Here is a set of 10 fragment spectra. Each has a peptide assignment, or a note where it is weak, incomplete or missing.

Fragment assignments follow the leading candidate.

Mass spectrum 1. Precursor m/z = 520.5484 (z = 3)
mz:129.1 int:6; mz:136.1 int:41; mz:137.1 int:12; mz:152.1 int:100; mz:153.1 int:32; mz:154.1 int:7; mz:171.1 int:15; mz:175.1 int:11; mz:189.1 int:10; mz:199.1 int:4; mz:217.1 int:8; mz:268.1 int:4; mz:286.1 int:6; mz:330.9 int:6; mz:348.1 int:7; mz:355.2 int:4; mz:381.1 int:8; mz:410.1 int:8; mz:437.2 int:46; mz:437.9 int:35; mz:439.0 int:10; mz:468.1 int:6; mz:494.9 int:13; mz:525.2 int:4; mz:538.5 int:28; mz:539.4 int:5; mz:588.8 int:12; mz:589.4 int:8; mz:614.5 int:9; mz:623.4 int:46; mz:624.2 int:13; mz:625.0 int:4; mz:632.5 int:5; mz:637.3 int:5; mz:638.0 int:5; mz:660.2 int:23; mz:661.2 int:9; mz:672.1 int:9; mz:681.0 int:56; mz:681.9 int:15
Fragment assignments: y1 175.1, y5 660.2, y7(2+) 437.2, y8(2+) 494.9, y9(2+) 538.5, y10(2+) 588.8, b2 217.1, y11-H3PO4(2+) 623.4, y12-H3PO4(2+) 681.0, b2-H2O 199.1, b3-H3PO4 286.1, a2 189.1, y5 iso1 661.2
Candidate sequences: {"TDS(ph)TSDGRPAWMR": "85%", "TDST(ph)SDGRPAWMR": "10%"}
The site of the modification is ambiguous.

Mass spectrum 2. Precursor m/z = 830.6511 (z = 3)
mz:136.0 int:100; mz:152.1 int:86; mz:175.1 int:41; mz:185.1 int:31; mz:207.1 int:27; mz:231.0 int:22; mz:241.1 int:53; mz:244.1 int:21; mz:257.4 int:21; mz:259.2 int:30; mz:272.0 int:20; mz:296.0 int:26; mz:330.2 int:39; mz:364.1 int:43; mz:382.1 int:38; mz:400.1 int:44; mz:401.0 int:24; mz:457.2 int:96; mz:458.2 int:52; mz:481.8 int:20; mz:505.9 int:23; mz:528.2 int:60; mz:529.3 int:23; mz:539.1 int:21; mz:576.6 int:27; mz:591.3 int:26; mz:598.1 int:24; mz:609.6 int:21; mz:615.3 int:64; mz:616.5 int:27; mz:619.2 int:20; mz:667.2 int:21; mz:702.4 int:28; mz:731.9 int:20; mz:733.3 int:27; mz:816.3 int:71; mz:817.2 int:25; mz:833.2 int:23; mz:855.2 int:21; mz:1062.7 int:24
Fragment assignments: y1 175.1, y3(2+) 152.1, y4 400.1, y5 457.2, y6 528.2, y7 615.3, y8 702.4, y9 816.3, y13(2+) 667.2, b3 382.1, b6 733.3, y7-NH3 598.1, b3-H2O 364.1, a2 207.1, y6 iso1 529.3, y9 iso1 817.2
Candidate sequences: {"FSFLAS(ph)DT(ph)EEEEENSSAGPGAR": "65%", "FS(ph)FLAS(ph)DTEEEEENSSAGPGAR": "20%", "FS(ph)FLASDT(ph)EEEEENSSAGPGAR": "10%"}
The site of the modification is ambiguous.

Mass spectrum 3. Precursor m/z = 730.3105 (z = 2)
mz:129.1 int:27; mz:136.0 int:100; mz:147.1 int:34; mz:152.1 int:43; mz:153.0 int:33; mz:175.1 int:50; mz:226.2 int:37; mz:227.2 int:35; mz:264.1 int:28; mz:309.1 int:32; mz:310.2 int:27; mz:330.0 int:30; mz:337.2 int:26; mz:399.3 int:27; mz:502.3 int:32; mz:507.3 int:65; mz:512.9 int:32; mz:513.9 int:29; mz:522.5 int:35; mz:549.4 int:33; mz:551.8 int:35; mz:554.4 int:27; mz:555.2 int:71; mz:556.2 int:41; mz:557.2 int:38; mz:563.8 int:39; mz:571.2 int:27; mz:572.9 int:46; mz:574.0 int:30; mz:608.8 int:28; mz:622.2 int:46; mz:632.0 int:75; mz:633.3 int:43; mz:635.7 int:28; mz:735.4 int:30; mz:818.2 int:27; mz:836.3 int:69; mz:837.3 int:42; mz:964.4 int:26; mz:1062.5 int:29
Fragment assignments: none
Candidate sequences: none found

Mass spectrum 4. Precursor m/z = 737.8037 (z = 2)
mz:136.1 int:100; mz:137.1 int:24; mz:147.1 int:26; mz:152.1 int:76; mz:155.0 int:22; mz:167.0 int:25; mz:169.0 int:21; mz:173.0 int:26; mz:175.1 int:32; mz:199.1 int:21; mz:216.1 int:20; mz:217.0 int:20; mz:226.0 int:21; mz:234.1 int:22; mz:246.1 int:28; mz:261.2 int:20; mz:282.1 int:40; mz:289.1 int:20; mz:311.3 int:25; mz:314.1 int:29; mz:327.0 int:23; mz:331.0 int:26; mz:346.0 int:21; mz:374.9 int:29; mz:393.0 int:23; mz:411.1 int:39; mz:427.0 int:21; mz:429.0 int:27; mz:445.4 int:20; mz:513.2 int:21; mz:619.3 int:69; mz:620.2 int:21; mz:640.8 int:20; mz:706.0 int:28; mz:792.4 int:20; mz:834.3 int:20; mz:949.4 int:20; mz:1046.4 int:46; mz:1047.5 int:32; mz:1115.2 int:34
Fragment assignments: y1 175.1, y2 246.1, y3 393.0, y5 619.3, y6 706.0, y7 834.3, y8 949.4, y9 1046.4, b3 429.0, y10-H3PO4 1115.2, b3-H3PO4 331.0, b3-H2O 411.1, a2 234.1, y5 iso1 620.2, y9 iso1 1047.5
Candidate sequences: {"NFS(ph)PDQSPEFAR": "98%"}

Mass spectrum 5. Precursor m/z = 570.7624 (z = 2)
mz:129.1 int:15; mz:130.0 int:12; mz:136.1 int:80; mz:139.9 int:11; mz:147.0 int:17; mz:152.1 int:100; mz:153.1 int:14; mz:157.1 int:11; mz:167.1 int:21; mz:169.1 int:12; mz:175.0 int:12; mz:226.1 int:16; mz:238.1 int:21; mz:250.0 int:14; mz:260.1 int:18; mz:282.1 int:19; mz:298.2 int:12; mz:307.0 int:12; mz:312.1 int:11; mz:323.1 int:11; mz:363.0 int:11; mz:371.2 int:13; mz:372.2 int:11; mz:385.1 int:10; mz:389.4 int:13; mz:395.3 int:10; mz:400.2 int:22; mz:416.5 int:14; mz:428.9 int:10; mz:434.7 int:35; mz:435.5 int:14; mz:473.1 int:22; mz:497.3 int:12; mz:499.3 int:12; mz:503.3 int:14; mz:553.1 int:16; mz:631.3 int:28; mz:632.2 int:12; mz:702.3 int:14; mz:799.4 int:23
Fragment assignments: y2 260.1, y5 631.3, y6 702.3, y7 799.4, y7(2+) 400.2, b2 175.0, y1-H2O 129.1, y3-H2O 371.2, y8-H3PO4(2+) 434.7, y1 or a2 147.0, y5 iso1 632.2
Candidate sequences: {"SSS(ph)PAELELK": "95%"}

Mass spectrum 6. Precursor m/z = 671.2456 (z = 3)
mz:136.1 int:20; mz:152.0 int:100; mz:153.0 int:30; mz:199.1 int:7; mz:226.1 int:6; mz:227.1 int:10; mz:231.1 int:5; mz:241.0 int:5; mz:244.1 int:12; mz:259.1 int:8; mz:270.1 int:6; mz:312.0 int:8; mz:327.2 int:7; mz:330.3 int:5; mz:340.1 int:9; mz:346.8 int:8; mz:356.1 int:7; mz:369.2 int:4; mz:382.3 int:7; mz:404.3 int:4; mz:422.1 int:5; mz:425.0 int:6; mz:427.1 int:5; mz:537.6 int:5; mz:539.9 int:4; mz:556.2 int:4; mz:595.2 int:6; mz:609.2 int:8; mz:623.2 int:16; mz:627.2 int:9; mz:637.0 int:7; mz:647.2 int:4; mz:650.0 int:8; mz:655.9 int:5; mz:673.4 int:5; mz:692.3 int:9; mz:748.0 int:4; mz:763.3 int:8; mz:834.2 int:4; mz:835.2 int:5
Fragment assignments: y2 244.1, y3 425.0, y5 623.2, b2 259.1, y2-H2O 226.1, y2-NH3 227.1, y3-H3PO4 327.2, y6-H3PO4 692.3, y6-H3PO4(2+) 346.8, y7-H3PO4 763.3, y7-H3PO4(2+) 382.3, y8-H3PO4 834.2, y11-H3PO4(2+) 595.2, b2-H2O 241.0, b3-H2O 340.1, b6-H3PO4 627.2, b8-H3PO4(2+) 427.1, a2 231.1, a3 330.3
Candidate sequences: {"EEVAS(ph)EPEEAAS(ph)PTT(ph)PK": "98%"}

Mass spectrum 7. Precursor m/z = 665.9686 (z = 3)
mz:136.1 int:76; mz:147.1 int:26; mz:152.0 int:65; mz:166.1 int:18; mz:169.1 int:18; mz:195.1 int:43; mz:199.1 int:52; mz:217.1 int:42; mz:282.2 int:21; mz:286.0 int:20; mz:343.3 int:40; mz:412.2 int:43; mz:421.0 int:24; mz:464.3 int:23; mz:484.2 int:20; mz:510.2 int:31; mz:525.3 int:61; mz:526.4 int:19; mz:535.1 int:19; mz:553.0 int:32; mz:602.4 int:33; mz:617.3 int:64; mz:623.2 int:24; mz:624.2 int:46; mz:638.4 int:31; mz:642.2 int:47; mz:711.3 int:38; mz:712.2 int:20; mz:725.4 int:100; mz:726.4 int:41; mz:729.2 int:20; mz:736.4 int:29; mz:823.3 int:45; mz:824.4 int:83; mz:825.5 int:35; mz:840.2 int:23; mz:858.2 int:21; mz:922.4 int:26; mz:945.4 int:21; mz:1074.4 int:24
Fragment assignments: y1 147.1, y3 343.3, y4 510.2, y5 623.2, y6 736.4, y7 823.3, y8 922.4, b2 195.1, b3 282.2, b4(2+) 199.1, b5 484.2, b6(2+) 286.0, b7 642.2, b8 729.2, b10 945.4, b11 1074.4, y5-H3PO4 525.3, y6-H3PO4 638.4, y7-H3PO4 725.4, b8-H2O 711.3, b9-H2O 840.2, b10-H2O(2+) 464.3, y4-H3PO4 or y7(2+) 412.2, b9 or y16(2+) 858.2, b8-H2O iso1 712.2, y7-H3PO4 iso1 726.4
Candidate sequences: {"GHSDSSASESEVSLLS(ph)PVK": "99%"}

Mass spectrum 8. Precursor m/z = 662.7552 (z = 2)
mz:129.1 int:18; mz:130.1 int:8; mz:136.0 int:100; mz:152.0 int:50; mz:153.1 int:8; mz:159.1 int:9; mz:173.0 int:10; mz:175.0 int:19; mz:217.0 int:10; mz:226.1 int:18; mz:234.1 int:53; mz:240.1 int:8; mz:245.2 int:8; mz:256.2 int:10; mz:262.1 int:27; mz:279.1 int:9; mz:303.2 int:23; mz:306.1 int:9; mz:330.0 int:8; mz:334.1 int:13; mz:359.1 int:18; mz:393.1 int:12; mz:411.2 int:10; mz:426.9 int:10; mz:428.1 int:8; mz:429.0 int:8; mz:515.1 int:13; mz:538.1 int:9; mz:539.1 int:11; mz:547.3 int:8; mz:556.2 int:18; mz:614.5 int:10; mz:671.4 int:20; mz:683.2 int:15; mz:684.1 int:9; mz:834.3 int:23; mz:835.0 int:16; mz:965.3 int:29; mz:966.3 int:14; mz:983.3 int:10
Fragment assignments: y1 175.0, y3 359.1, b3 393.1, b4 556.2, y4-H3PO4 428.1, y7-H3PO4 834.3, b4-H2O 538.1, b4-NH3 539.1, a2 234.1, b2 or y2 262.1, y6-H3PO4 or b5 671.4, y8-H3PO4 or b8-H3PO4 965.3, imm(Y) 136.0
Candidate sequences: {"NFMYDQS(ph)PSR": "55%", "NFMYDQSPS(ph)R": "45%"}
The site of the modification is ambiguous.

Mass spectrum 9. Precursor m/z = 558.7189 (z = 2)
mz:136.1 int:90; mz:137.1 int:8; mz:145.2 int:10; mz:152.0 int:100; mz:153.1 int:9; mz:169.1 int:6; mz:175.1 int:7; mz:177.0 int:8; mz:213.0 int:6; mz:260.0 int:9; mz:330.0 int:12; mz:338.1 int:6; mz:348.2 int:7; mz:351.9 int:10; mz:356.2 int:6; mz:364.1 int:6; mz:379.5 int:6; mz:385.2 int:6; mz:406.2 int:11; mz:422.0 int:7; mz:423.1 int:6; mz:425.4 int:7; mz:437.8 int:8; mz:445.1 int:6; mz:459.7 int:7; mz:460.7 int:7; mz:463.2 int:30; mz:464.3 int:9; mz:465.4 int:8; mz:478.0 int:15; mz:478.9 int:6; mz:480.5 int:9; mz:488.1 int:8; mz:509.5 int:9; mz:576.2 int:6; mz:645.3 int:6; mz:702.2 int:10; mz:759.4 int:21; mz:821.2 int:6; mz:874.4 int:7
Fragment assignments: y1 175.1, y4 406.2, y5 463.2, y6 576.2, b2 145.2, b3 260.0, y7-H3PO4 645.3, y8-H3PO4 702.2, y8-H3PO4(2+) 351.9, y9-H3PO4 759.4, y10-H3PO4 874.4, y10-H3PO4(2+) 437.8, b5-H2O 356.2, y5 iso1 464.3
Candidate sequences: {"SGDGGS(ph)LGSGSR": "99%"}

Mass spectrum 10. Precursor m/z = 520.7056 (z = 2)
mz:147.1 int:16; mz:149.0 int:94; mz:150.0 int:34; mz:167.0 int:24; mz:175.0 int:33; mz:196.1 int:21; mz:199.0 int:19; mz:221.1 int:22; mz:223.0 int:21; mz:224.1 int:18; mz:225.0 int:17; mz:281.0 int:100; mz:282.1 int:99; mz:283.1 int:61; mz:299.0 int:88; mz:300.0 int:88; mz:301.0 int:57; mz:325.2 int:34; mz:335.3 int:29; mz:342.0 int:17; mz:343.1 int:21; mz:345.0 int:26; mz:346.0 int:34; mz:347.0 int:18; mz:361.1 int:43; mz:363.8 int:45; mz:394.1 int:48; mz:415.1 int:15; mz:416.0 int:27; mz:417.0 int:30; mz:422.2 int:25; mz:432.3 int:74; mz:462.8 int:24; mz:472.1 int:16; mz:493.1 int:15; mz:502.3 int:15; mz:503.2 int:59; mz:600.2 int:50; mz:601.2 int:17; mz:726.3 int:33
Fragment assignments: y1 175.0, y3 361.1, y4 432.3, y5 503.2, y6 600.2, y4-NH3 415.1, y7-H3PO4(2+) 335.3, y8-H3PO4 726.3, y8-H3PO4(2+) 363.8, b2-H2O 199.0, b4-H3PO4 343.1, y6 iso1 601.2
Candidate sequences: {"ESGS(ph)PAAADR": "95%"}

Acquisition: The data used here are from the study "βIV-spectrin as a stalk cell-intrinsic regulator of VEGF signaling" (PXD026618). The sample material stems from Mus musculus. The spectra were recorded on Orbitrap Fusion Lumos. The fragment scans are low resolution (about ±0.5 m/z).